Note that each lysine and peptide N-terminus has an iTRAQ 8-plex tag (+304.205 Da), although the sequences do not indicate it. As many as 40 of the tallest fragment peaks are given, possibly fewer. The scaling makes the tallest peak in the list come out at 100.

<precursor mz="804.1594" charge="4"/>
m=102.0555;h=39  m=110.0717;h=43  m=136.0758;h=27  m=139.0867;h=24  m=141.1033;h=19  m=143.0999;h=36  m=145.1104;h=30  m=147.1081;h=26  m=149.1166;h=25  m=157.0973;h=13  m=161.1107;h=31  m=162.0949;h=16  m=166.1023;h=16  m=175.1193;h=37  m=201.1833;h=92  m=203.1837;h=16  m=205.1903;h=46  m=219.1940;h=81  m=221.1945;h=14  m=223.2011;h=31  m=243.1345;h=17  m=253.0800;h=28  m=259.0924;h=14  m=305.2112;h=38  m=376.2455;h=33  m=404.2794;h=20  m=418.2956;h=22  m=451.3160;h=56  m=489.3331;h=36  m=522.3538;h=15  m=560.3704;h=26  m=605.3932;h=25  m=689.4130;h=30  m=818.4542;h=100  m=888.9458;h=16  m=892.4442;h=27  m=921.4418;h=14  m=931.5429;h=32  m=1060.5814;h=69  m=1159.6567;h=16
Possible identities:
#1 AIAEEIEVVDGPDDNGEM(+15.99)FTRPGK: 90%
Theoretical neutral mass: 3212.6121 Da; Share of listed intensity explained: 41%; Cleavages seen: 11 of 23; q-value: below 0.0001; Protein's organism: Acanthochromis polyacanthus; Residues the ladder does not order: V9-G11, P12-R21, P22-G23
Annotation: imm E 102.0555; cleaved tag 305.2112; b1 376.2455; y1 451.3160; b2 489.3331; b3 560.3704; y3 605.3932; b4 689.4130; b5 818.4542; y13++ 892.4442; b6 931.5429; b7 1060.5814; b8 1159.6567

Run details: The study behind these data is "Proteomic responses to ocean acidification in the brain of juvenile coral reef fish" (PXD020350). The material is from Acanthochromis polyacanthus. Sample conditions: material: whole brain; time: juvenile, 5 weeks old; extract: protein, tryptic peptides, SCX fractionated; mixed channels: control and elevated CO2 (short-term, long-term, inter-generational) for sensitive and tolerant parental phenotypes. For digestion, trypsin was used. The instrument in this experiment was Q Exactive HF.